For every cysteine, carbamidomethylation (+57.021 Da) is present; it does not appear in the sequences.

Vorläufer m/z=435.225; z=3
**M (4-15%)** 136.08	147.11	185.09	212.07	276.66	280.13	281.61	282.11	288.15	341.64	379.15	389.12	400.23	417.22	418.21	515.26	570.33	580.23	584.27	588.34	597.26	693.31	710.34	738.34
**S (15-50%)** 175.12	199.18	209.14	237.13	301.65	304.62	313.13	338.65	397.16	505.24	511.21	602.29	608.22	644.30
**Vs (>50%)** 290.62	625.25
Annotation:
y1 175.12
y3 418.21
y4 505.24
y5 602.29
y5++ 301.65
b6 588.34
b6-H2O 570.33
Sequence: KLGSTTNPSNER
Estimated confidence: 90%
Formula: C52H90N18O21
Theoretical neutral mass: 1302.6528 Da
Share of listed intensity explained: 19%
Bonds covered: 5 of 11
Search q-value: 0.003
Neutral mass: 1302.653 Da
Order not fixed by the main ion series: K1-T6, N10-E11

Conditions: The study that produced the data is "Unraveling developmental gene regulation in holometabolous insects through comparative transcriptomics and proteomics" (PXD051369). organism=Bombyx mori. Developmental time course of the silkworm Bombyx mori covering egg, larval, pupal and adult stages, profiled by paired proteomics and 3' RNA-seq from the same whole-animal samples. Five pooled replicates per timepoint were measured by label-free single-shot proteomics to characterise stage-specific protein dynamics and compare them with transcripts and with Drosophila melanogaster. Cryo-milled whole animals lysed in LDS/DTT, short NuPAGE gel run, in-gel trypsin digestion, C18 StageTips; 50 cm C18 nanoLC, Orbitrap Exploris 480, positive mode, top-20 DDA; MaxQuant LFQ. Sample details: material: whole animal; time: egg, freshly laid (white); stage: egg. Proteolysis: trypsin. Instrument: Orbitrap Exploris 480 (fragmentation by HCD).